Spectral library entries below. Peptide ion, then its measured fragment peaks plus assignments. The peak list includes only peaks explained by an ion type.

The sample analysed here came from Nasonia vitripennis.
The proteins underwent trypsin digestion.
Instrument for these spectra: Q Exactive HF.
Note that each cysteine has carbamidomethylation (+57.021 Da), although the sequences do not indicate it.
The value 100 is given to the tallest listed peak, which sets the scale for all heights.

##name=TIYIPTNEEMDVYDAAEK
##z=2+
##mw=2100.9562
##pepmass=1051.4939
# MZ	norm. int.	annotation
147.112	4	y1+
171.112	4	int. PT-CO
187.144	34	a2+
199.106	4	int. PT
215.138	69	b2+
249.159	21	int. IY-CO
276.153	4	y2+
277.152	6	int. IY
360.188	4	b3-H2O+
378.201	100	b3+
418.230	8	y4+
442.192	6	int. PTNE
463.292	7	a4+
491.280	6	b4+
533.250	4	y5+
571.229	5	int. PTNEE
696.319	13	y6+
702.274	2	int. PTNEEM
795.387	10	y7+
797.337	4	y14-H2O++
806.342	30	y14++
862.880	2	y15++
910.410	9	y8+
1041.468	9	y9+
1042.457	7	p-H2O++
1170.497	8	y10+
1299.524	5	y11+
1413.556	7	y12+
1514.605	6	y13+
1593.668	6	y14-H2O+
1594.645	6	y14-NH3+
1611.681	100	y14+
1724.758	5	y15+
1887.794	4	y16+
//
Est. probability: 90%

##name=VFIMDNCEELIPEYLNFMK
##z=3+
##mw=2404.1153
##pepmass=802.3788
# MZ	norm. int.	annotation
199.107	9	int. PE-CO
219.149	8	a2+
227.102	13	int. PE
247.144	11	b2+
278.152	3	y2+
360.228	7	b3+
390.164	9	int. PEY
419.121	3	int. CEE
425.222	4	y3+
521.257	31	y8++
533.163	4	int. NCEE
539.264	10	y4+
606.297	3	b5+
617.292	6	int. PEYLN
652.351	8	y5+
703.307	3	b6-NH3+
720.336	4	b6+
764.363	8	int. PEYLNF
815.412	22	y6+
880.363	5	b7+
944.453	12	y7+
1009.407	6	b8+
1024.486	5	y8-NH3+
1041.506	100	y8+
1120.450	3	b9-H2O+
1121.427	7	b9-NH3+
1138.452	22	b9+
1251.539	7	b10+
//
Est. probability: 99%

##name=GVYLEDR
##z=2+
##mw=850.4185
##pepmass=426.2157
# MZ	norm. int.	annotation
72.081	20	V immonium
86.097	26	L/I immonium
102.055	1	E immonium
112.087	1	R-NH3 immonium
129.102	100	a2+
136.075	78	Y immonium
157.097	19	b2+
175.119	21	y1+
249.160	18	int. YL-CO
272.134	5	y2-H2O+
277.153	7	int. YL
290.145	15	y2+
320.159	6	b3+
348.169	5	y5++
401.177	3	y3-H2O+
417.207	2	p-H2O++
419.187	36	y3+
532.271	34	y4+
695.334	22	y5+
//
Est. probability: 99%

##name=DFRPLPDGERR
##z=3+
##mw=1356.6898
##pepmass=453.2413
# MZ	norm. int.	annotation
102.055	13	E immonium
120.081	45	F immonium
166.114	16	y2++
175.119	42	y1+
259.145	100	y4++
365.187	9	y6++
414.894	34	y10+++
470.254	15	y8++
726.396	12	b6+
841.420	18	b7+
//
Est. probability: 90%